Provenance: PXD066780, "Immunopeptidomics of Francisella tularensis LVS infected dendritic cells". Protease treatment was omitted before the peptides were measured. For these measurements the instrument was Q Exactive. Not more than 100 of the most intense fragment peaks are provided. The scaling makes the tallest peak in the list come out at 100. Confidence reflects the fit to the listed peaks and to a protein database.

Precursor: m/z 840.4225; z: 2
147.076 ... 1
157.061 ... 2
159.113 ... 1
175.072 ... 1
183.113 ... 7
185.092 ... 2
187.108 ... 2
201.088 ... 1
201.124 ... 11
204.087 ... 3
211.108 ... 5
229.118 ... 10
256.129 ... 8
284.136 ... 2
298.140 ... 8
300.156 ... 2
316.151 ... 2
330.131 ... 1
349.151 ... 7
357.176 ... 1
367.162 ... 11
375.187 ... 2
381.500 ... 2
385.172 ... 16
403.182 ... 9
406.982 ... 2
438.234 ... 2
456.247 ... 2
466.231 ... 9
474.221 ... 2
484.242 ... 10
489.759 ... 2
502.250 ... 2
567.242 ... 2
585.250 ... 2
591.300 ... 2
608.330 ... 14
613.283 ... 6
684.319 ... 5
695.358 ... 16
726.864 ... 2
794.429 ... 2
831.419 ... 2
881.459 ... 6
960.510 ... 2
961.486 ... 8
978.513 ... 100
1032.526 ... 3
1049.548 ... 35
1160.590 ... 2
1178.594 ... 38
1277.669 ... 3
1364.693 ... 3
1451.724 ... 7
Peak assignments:
147.076 y1
284.136 y2
608.330 y5
695.358 y6
794.429 y7
881.459 y8
978.513 y9
489.759 y9(2+)
1049.548 y10
1178.594 y11
1277.669 y12
1364.693 y13
1451.724 y14
229.118 b2
316.151 b3
403.182 b4
502.250 b5
591.300 y5-17
960.510 y9-18
961.486 y9-17
1032.526 y10-17
1160.590 y11-18
211.108 b2-18
298.140 b3-18
385.172 b4-18
484.242 b5-18
613.283 b6-18
684.319 b7-18
201.124 a2
375.187 a4
831.419 precursor-18(2+)
157.061 SS-18 internal
159.113 VS-28 internal
175.072 SS internal
185.092 PS internal
187.108 VS internal
201.088 EA internal
256.129 APS internal
300.156 VEA internal
Best candidate: EVSSVEAPSVSPARHQ
Chance of being right: 99%
Molecular formula: C70H114N22O26
Precursor error: +1.8 ppm
Intensity explained: 87%
Source protein: Low-density lipoprotein receptor-related protein 12 (Lrp12, Q8BUJ9)
Organism: Mus musculus
Measured neutral mass: 1678.830 Da